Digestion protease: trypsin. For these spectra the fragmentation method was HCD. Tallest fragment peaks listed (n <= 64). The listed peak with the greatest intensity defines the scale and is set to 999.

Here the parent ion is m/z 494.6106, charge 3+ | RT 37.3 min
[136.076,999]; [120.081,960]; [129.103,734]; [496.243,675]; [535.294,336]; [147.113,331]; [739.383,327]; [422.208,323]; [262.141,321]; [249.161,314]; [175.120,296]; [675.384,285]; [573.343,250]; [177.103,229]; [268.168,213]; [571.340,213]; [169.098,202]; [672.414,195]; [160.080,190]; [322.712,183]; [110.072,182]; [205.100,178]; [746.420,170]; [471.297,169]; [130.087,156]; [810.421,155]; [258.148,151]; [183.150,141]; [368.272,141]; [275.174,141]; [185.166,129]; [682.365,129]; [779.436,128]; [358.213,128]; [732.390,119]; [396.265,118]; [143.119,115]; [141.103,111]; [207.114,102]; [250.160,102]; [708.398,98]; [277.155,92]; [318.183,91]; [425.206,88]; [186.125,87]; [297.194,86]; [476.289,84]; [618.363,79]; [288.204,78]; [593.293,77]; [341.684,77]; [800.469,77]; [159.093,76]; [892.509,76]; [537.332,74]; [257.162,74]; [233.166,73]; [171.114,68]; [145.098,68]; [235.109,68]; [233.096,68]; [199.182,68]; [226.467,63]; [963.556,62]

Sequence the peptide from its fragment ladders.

The precursor ion (m/z 494.6106, charge 3+) has a neutral mass of 1480.810 Da.

y series, C-terminal residue first, counted from water plus a proton (19.018):
y1 147.113: +128.095 = K
y2 275.174: +128.061 = Q
y3 422.208: +147.034 = M(+15.99)
y4 535.294: +113.086 = L/I
y5 682.365: +147.071 = F
y6 739.383: +57.018 = G
y7 810.421: +71.038 = A
Intact peptide (MH+) less the final y ion: 671.40 = an open gap

b-ion series, N-terminus onward, starting at 1.007 (a proton):
b2 277.155: +276.148 = a gap (could be L/I + Y, in either order)
b ion 573.343: +296.188 = an open gap
b ion 672.414: +99.071 = V
b ion 800.469: +128.055 = a gap (could be Q, or A + G, in either order)

What the steps support is [gap 276.148][gap 296.188]VAGFLM(+15.99)QK; they leave the rest open. Mass does not tell L from I, so L stands for either.

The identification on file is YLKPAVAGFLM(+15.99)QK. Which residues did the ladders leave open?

The gap of 276.148 is YL, calculated 276.147.
The gap of 296.188 is KPA, calculated 296.185.
Total: 1480.811 Da calculated, 1480.810 Da from the precursor.

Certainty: confident, 99%
Interpreted peaks: 136.076 [imm. Y] | 120.081 [imm. F] | 129.103 [y1-H2O] | 535.294 [y4] | 147.113 [y1] | 739.383 [y6] | 422.208 [y3] | 249.161 [a2] | 675.384 [y6-CH4SO] | 573.343 [b5] | 177.103 [GF-CO internal] | 268.168 [PAV internal] | 169.098 [PA internal] | 672.414 [b6] | 205.100 [GF internal] | 746.420 [y7-CH4SO] | 471.297 [y4-CH4SO] | 130.087 [y1-NH3] | 810.421 [y7] | 258.148 [y2-NH3] | 275.174 [y2] | 682.365 [y5] | 396.265 [KPAV internal] | 143.119 [AV-CO internal] | 141.103 [PA-CO internal] | 277.155 [b2] | 318.183 [GFL internal] | 297.194 [KPA internal] | 618.363 [y5-CH4SO] | 341.684 [y5 2+] | 800.469 [b8] | 257.162 [y2-H2O] | 171.114 [AV internal]